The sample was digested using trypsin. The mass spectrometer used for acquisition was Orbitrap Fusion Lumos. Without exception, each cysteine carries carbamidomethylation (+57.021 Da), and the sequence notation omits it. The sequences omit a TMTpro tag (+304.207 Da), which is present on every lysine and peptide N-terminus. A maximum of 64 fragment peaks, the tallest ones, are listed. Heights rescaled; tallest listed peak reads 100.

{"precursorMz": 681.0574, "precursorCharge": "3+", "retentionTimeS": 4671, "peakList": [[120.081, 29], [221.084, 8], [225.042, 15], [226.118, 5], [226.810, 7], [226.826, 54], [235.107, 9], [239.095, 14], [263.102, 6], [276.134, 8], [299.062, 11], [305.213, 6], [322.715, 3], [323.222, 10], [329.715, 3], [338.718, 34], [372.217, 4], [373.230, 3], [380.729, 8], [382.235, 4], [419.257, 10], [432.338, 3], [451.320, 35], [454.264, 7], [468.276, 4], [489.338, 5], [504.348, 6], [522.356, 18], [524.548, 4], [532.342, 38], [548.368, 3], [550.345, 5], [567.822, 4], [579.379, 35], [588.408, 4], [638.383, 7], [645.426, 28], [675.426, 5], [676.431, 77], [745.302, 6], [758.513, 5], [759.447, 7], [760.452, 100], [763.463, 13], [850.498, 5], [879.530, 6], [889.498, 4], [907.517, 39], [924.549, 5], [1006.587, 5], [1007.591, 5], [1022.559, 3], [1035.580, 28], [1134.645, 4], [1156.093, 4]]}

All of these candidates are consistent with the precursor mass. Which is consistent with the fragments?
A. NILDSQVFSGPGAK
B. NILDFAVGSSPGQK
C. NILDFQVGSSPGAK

C fits best.

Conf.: 99%
Fragment matches:
  451.320 y1
  522.356 y2
  579.379 y3
  676.431 y4
  338.718 y4++
  763.463 y5
  382.235 y5++
  850.498 y6
  454.264 y7++
  1006.587 y8
  567.822 y9++
  419.257 b1
  532.342 b2
  645.426 b3
  760.452 b4
  907.517 b5
  1035.580 b6
  1134.645 b7
  373.230 y5-H2O++
  504.348 a2
  879.530 a5
  1007.591 a6
  226.118 int(PGA)
  235.107 int(DF-CO)
  263.102 int(DF)
  276.134 int(FQ)
  120.081 Imm-F
  305.213 tag ion